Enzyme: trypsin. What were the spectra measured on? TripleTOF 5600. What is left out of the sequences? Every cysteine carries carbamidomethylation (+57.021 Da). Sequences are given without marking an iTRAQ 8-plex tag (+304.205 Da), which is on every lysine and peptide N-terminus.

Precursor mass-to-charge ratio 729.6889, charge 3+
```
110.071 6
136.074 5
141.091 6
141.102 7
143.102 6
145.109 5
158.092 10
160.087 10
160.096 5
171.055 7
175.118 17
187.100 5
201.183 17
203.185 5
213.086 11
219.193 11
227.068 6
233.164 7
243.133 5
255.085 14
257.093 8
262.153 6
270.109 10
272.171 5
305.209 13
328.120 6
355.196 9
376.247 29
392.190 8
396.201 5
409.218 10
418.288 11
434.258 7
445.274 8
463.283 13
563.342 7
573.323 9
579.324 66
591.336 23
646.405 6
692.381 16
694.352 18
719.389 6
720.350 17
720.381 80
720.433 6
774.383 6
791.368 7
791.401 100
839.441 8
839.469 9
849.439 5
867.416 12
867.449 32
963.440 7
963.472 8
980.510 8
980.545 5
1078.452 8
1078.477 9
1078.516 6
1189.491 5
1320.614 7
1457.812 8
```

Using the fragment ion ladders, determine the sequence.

Neutral precursor mass: 2186.045 Da, from m/z 729.6889 at charge 3+.

Beginning at water plus a proton (19.018), read the y ions from the C-terminus:
y1 175.118: +156.100 = R
y2 262.153: +87.035 = S
y3 409.218: +147.065 = F
y5 579.324: +170.106 = a gap that may be A + V, or G + L/I (this step gives no order)
y6 694.352: +115.028 = D
y7 791.401: +97.049 = P
y9 963.440: +172.039 = a gap that may be D + G (this step gives no order)
y10 1078.477: +115.037 = D
y12 1320.614: +242.137 = a gap that may be E + L/I (this step gives no order)
Difference between MH+ and the last y ion: 866.44 = a gap, not read here

The b-ion series, read from the N-terminus, with a start of 1.007 (one proton):
b1 376.247: +375.240 = A with the terminal +304.21
b2 463.283: +87.036 = S
b3 591.336: +128.053 = Q
b4 720.381: +129.045 = E
b5 867.449: +147.068 = F
b6 980.545: +113.096 = L/I

b 980.545 plus y 1078.477 differs from the neutral mass plus two protons by 129.04 = E

Partial sequence: ASQEFLED(172.039 Da)PD(170.106 Da)FSR. Any L could be I.

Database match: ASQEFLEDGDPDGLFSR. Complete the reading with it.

The gap of 172.039 is GD, calculated 172.048.
The gap of 170.106 is GL, calculated 170.106.
The whole peptide comes to 2186.043 Da, against 2186.045 measured.

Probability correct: 99%
Peak labels:
791.40 y7+
720.38 b4+
579.32 y5+
867.45 b5+
376.25 b1+
591.34 b3+
694.35 y6+
175.12 y1+
692.38 a4+
305.21 cleaved tag
463.28 b2+
213.09 int(DP)
158.09 y1-NH3+
270.11 int(GDP)
409.22 y3+
573.32 b3-H2O+
1078.48 y10+
445.27 b2-H2O+
392.19 y3-NH3+
1320.61 y12+
963.44 y9+
563.34 a3+
262.15 y2+
774.38 y7-NH3+
980.55 b6+
243.13 int(LE)
849.44 b5-H2O+
1189.49 y11-H2O+
396.20 y7++